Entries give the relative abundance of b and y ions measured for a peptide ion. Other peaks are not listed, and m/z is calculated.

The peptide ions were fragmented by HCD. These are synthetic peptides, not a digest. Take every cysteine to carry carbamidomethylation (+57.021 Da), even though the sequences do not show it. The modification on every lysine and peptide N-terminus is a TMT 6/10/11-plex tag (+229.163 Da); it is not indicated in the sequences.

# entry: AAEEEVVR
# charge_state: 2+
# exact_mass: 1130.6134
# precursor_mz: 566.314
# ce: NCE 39
#mass/charge, INTENSITY, label
175.119, 100, y1+
274.187, 7, y2+
301.207, 22, b1+
316.174, 1, y5++
372.244, 13, b2+
373.256, 34, y3+
380.695, 2, y6++
501.287, 26, b3+
502.298, 26, y4+
630.330, 35, b4+
631.341, 25, y5+
759.372, 85, b5+
760.384, 28, y6+
831.421, 18, y7+
858.441, 45, b6+
957.509, 16, b7+

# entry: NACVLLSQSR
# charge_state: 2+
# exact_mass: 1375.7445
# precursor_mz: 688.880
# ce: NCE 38
#mass/charge, INTENSITY, label
175.119, 72, y1+
262.151, 16, y2+
344.213, 70, b1+
390.210, 11, y3+
415.250, 31, b2+
477.242, 24, y4+
575.281, 77, b3+
590.326, 20, y5+
674.349, 100, b4+
703.410, 24, y6+
787.433, 75, b5+
802.478, 13, y7+
900.517, 25, b6+
962.509, 18, y8+
987.549, 10, b7+
1033.546, 22, y9+

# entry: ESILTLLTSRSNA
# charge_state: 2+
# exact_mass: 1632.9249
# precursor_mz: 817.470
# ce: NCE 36
#mass/charge, INTENSITY, label
204.098, 4, y2+
291.130, 4, y3+
359.213, 74, b1+
446.245, 75, b2+
447.231, 15, y4+
534.263, 10, y5+
559.329, 62, b3+
635.311, 15, y6+
672.413, 80, b4+
715.924, 7, b11++
748.395, 27, y7+
772.946, 16, b12++
773.461, 100, b5+
861.479, 21, y8+
886.545, 43, b6+
962.527, 36, y9+
999.629, 28, b7+
1075.611, 36, y10+
1100.676, 11, b8+
1188.695, 17, y11+
1275.727, 35, y12+

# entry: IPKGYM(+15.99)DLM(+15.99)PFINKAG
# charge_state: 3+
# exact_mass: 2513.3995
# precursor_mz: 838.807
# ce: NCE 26
#mass/charge, INTENSITY, label
343.254, 43, b1+
488.295, 29, y7++
618.377, 14, y4+
640.360, 57, b7++
696.902, 29, b8++
770.419, 100, b9++
975.582, 43, y7+
1086.583, 29, y15++

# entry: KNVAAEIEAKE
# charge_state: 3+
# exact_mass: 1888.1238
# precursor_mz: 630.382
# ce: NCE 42
#mass/charge, INTENSITY, label
148.060, 2, y1+
294.218, 18, b1++
351.239, 77, b2++
400.773, 83, b3++
436.292, 99, b4++
471.810, 68, b5++
505.318, 32, y2+
536.332, 100, b6++
576.355, 52, y3+
587.428, 14, b1+
592.874, 16, b7++
657.395, 17, b8++
692.914, 4, b9++
701.471, 19, b2+
705.398, 36, y4+
800.539, 14, b3+
818.482, 22, y5+
871.577, 15, b4+
942.614, 11, b5+
947.525, 9, y6+
1018.562, 11, y7+
1071.656, 18, b6+
1089.599, 10, y8+
1184.740, 4, b7+
1302.710, 2, y10+
1313.783, 5, b8+
1384.820, 2, b9+

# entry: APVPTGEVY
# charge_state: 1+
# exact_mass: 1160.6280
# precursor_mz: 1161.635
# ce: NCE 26
#mass/charge, INTENSITY, label
301.207, 25, b1+
398.260, 6, b2+
497.328, 100, b3+
594.381, 1, b4+
665.314, 58, y6+
695.429, 14, b5+
752.450, 6, b6+
764.383, 2, y7+
861.435, 50, y8+
881.493, 35, b7+
980.561, 40, b8+

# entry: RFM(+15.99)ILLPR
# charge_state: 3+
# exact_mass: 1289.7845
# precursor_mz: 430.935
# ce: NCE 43
#mass/charge, INTENSITY, label
175.119, 100, y1+
193.639, 58, b1++
267.173, 13, b2++
272.172, 97, y2+
340.691, 14, b3++
385.256, 59, y3+
386.271, 17, b1+
397.233, 12, b4++
453.775, 12, b5++
498.340, 99, y4+
611.424, 25, y5+

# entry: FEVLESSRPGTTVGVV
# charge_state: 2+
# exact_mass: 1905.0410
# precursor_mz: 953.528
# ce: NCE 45
#mass/charge, INTENSITY, label
118.086, 2, y1+
217.155, 2, y2+
377.239, 47, b1+
506.281, 100, b2+
605.350, 51, b3+
718.434, 32, b4+
729.414, 5, y8+
847.476, 24, b5+
934.508, 8, b6+
972.547, 4, y10+
1021.540, 4, b7+
1059.579, 10, y11+
1188.622, 3, y12+
1301.706, 4, y13+
1400.774, 5, y14+
1529.817, 4, y15+

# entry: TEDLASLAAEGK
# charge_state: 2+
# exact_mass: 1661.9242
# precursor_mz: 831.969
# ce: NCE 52
#mass/charge, INTENSITY, label
331.218, 19, b1+
376.276, 6, y1+
433.297, 12, y2+
460.260, 19, b2+
562.340, 3, y3+
575.287, 100, b3+
633.377, 3, y4+
688.371, 18, b4+
704.414, 2, y5+
759.409, 13, b5+
846.441, 8, b6+

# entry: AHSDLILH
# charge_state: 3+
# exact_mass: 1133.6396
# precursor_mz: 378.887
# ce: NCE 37
#mass/charge, INTENSITY, label
156.077, 100, y1+
219.637, 25, b2++
263.153, 9, b3++
269.161, 20, y2+
301.207, 47, b1+
320.666, 75, b4++
377.208, 4, b5++
382.245, 3, y3+
438.266, 18, b2+
640.325, 37, b4+
753.409, 7, b5+

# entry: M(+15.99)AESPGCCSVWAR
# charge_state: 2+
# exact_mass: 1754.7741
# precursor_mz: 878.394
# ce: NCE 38
#mass/charge, INTENSITY, label
175.119, 100, y1+
246.156, 16, y2+
377.206, 34, b1+
432.235, 27, y3+
448.243, 7, b2+
531.304, 16, y4+
546.739, 10, y9++
577.285, 19, b3+
618.336, 19, y5+
664.317, 31, b4+
778.366, 19, y6+
818.392, 8, b6+
938.397, 6, y7+
978.422, 5, b7+
995.419, 12, y8+
1092.471, 95, y9+
1179.503, 79, y10+
1225.485, 4, b9+
1308.546, 28, y11+
1379.583, 49, y12+